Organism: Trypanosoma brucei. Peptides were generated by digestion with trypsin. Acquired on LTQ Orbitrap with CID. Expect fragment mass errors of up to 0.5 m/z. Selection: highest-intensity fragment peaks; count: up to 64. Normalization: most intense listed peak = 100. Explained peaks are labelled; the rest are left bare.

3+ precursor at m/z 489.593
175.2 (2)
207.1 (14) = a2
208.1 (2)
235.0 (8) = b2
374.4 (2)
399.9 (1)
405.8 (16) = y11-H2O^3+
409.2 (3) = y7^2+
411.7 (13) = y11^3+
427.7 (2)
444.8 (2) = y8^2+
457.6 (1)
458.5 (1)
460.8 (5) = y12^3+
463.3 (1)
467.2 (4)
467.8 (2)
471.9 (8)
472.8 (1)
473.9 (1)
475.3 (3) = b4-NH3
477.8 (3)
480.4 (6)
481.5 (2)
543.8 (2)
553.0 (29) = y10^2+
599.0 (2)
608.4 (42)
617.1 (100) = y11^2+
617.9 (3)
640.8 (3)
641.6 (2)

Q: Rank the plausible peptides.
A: SFQESASIKDAKR (almost certain)